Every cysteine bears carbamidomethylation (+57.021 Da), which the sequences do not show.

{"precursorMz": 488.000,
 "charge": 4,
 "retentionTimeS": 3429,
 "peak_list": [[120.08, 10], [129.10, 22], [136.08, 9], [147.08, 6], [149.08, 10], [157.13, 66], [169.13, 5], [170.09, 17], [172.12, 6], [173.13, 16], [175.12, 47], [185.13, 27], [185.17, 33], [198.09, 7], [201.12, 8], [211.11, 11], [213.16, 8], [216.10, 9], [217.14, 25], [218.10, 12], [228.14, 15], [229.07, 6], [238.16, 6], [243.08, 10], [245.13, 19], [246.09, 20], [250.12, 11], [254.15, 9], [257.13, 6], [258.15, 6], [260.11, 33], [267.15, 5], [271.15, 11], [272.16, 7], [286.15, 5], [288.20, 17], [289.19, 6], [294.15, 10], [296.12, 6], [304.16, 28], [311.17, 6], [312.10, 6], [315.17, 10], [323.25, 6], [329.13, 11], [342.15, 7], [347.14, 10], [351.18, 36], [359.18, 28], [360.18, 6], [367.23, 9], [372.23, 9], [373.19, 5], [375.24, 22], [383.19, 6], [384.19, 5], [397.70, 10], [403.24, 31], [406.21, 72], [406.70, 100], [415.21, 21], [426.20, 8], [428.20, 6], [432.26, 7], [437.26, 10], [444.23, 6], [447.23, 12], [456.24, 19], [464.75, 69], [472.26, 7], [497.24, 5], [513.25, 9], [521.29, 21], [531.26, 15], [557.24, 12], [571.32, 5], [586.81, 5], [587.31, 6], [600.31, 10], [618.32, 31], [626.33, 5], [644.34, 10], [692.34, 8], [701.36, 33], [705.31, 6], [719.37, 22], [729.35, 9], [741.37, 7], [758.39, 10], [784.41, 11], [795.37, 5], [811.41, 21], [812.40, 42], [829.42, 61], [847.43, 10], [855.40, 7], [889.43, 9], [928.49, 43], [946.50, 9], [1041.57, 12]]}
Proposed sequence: ALMQSLN(+0.98)MLVQTEGKER
Certainty: low
Alternatives: ALMQSLNMLVQTEGKER with an M+1 precursor (low)
Species: Homo sapiens | Observed mass: 1947.971 Da
Identified fragments (best match): 157.13 is a2, 175.12 is y1, 185.13 is b2, 286.15 is y2-H2O, 304.16 is y2, 315.17 is internal EGK, 329.13 is internal MQS-H2O, 347.14 is internal MQS, 351.18 is y6-H2O++, 360.18 is y6++, 373.19 is internal LMQ, 415.21 is y7-H2O++, 432.26 is y3, 444.23 is b4, 464.75 is y8-H2O++, 472.26 is y4-NH3, 513.25 is b5-H2O, 521.29 is y9-H2O++, 531.26 is b5, 586.81 is y10-H2O++, 587.31 is y10-H2O++ isotope, 600.31 is y5-H2O, 618.32 is y5, 626.33 is b6-H2O, 644.34 is b6, 701.36 is y6-H2O, 719.37 is y6, 741.37 is b7-H2O, 829.42 is y7-H2O, 847.43 is y7, 928.49 is y8-H2O, 946.50 is y8, 1041.57 is y9-H2O

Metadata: organism=Homo sapiens. The digesting enzyme was trypsin. Which fragmentation method? HCD.